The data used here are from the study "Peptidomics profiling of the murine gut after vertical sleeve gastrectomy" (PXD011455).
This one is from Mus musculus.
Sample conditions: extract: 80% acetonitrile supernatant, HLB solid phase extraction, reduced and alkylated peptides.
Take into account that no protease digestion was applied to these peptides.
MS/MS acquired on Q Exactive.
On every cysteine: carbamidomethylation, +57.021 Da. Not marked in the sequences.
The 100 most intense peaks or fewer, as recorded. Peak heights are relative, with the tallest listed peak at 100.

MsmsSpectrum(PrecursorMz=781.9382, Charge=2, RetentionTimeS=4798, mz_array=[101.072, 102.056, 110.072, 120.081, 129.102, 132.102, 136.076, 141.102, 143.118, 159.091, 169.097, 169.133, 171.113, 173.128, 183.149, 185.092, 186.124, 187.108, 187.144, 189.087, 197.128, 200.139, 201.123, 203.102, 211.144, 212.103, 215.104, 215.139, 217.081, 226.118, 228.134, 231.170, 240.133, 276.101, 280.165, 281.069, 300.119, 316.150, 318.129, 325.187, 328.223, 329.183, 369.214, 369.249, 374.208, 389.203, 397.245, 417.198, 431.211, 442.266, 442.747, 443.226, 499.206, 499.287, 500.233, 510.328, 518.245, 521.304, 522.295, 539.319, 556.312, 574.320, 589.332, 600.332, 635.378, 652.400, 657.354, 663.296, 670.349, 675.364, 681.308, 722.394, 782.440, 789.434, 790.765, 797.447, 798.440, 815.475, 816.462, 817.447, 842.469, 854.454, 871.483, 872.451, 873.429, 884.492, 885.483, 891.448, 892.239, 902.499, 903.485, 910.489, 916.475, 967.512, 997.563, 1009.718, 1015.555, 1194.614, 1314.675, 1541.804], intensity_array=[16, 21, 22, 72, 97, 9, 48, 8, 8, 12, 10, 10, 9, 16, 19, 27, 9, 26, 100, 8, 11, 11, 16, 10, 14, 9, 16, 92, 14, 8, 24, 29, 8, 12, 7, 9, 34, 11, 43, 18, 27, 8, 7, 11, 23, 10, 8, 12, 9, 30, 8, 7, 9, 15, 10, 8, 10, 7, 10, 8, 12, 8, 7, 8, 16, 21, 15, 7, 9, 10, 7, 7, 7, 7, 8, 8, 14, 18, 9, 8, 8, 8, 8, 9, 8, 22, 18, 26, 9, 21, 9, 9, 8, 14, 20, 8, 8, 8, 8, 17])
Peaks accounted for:
a2: 187.144
b2: 215.139
Imm-Y: 136.076
int. TTD: 318.129
int. TTD-H2O: 300.119
b4: 442.266
y2: 231.170
b3: 328.223
int. PIY: 374.208
b8-H2O: 884.492
b8: 902.499
b6: 652.400
b9-H2O: 997.563
int. LNP: 325.187
b6-NH3: 635.378
b7-NH3: 798.440
int. TTDV: 417.198
int. TDV: 316.150
b2-H2O: 197.128
b5-NH3: 522.295
y1: 132.102
int. ITTD: 431.211
int. PIYSI: 574.320
b5: 539.319
b5-H2O: 521.304
Interpretation: TILNPIYSITTDVL (0.99)
Chemical formula: C72H119N15O23
Calculated mass: 1561.8603 Da
Error: +1.0 ppm
Share of listed intensity explained: 39%
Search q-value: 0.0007
Source protein: Heterogeneous nuclear ribonucleoprotein L (Hnrnpl, Q8R081)
Species: Mus musculus
Observed mass: 1561.862 Da
Order not fixed by the main ion series: T1-I2, Y7-S8, I9-D12